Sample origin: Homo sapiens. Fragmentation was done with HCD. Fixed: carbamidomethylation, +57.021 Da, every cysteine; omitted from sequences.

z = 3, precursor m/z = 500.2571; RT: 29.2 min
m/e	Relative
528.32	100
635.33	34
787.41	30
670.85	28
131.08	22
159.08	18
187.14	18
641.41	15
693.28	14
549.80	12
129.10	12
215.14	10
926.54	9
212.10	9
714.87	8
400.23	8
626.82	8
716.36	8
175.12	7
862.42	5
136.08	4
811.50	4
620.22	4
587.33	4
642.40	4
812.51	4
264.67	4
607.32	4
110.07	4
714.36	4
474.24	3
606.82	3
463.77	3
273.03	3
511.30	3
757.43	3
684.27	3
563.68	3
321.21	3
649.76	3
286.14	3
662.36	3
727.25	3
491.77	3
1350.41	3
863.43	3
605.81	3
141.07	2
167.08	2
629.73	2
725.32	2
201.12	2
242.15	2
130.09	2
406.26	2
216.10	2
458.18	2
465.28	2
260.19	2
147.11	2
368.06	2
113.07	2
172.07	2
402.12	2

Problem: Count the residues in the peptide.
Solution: 15 residues in total.

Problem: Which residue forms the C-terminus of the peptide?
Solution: It is lysine (K).

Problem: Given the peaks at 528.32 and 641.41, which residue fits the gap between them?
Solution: The step is 113.09; leucine or isoleucine (L/I) has residue mass 113.08 and matches it.

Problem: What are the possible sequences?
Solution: ASAGNGDDGLIPQRK - 99%

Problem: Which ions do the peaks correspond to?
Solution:
y1-H2O: 129.10
y1-NH3: 130.09
a2: 131.08
b2-H2O: 141.07
y1: 147.11
b2: 159.08
int GN: 172.07
b3-H2O: 212.10
int SAG: 216.10
y4²⁺: 264.67
int DGL: 286.14
y5²⁺: 321.21
y7²⁺: 406.26
y8²⁺: 463.77
y4-NH3: 511.30
y4: 528.32
y10²⁺: 549.80
y11²⁺: 606.82
y11²⁺ iso1: 607.32
y12-NH3²⁺: 626.82
y12²⁺: 635.33
y5: 641.41
y13²⁺: 670.85
y14²⁺: 714.36
b9-H2O: 727.25
y7: 811.50
y8: 926.54

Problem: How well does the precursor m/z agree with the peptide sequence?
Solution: The calculated m/z is 500.2585, so the error is -2.7 ppm.